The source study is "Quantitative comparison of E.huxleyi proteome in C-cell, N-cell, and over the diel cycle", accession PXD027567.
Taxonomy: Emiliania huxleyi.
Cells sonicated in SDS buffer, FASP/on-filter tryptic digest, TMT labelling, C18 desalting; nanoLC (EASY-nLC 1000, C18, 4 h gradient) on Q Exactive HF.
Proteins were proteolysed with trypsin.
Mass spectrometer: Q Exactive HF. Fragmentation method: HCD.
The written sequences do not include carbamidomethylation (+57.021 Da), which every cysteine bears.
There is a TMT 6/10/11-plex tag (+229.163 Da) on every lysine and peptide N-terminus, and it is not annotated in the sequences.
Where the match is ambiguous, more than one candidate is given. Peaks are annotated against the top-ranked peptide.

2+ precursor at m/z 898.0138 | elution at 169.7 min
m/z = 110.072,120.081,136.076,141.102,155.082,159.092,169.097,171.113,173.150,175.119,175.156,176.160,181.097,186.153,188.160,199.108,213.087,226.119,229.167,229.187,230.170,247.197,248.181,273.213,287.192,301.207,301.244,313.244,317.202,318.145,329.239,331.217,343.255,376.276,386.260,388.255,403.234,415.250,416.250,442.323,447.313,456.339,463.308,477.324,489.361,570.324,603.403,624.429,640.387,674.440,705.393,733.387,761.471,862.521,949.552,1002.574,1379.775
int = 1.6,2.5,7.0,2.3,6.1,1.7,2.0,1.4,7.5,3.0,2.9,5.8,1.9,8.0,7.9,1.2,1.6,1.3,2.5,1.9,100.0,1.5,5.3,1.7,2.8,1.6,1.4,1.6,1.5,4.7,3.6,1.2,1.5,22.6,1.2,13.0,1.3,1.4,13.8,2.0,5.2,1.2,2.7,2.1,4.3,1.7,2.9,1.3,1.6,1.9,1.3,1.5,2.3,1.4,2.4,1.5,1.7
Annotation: 376.276: y1, 489.361: y2, 603.403: y3, 674.440: y4, 761.471: y5, 862.521: y6, 949.552: y7, 1379.775: y11, 416.250: b1, 570.324: b3, 733.387: b4, 388.255: a1, 705.393: a4, 318.145: int PGY, 136.076: Y immonium, 159.092: W immonium, 230.170: intact tag
Best candidate: WPGYLSTSANIK
Estimated confidence: 99%
Other candidates: nothing close
Molecular formula: C78[13C]8H133N17[15N]2O22
Theoretical neutral mass: 1794.0082 Da
Precursor error: +2.7 ppm
Intensity explained: 63%
Neutral mass: 1794.013 Da